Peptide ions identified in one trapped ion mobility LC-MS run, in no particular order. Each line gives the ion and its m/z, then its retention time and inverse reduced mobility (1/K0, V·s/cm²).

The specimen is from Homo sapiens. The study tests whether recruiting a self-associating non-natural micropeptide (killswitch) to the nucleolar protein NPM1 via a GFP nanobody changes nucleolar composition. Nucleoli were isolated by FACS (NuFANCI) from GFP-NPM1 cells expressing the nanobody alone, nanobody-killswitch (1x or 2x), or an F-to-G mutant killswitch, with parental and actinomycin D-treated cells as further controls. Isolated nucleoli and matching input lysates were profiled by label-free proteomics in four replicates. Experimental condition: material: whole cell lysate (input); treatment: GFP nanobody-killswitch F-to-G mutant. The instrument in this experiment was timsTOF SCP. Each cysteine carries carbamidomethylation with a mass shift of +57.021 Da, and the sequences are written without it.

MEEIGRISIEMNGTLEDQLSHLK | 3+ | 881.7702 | 49.3 min | 1.075
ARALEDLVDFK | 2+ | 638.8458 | 38.0 min | 0.963
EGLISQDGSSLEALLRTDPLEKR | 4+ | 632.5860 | 50.8 min | 0.886
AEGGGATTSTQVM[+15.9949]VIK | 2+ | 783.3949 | 22.0 min | 1.074
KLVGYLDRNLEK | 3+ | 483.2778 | 24.9 min | 0.789
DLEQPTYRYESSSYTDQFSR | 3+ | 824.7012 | 31.5 min | 0.941
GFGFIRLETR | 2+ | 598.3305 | 38.4 min | 0.948
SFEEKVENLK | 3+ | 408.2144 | 22.9 min | 0.725
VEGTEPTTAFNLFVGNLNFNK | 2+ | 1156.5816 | 58.8 min | 1.308
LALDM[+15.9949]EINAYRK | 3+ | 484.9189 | 35.8 min | 0.770
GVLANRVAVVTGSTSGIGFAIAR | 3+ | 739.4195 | 44.3 min | 1.068
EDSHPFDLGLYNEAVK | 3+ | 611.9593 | 39.9 min | 0.853
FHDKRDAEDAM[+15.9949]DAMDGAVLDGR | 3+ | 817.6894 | 33.2 min | 0.934
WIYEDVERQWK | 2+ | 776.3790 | 37.8 min | 1.065
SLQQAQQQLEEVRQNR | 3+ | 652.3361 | 26.9 min | 0.893
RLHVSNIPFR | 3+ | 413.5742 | 25.3 min | 0.746
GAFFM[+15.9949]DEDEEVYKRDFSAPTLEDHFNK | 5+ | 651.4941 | 40.7 min | 0.924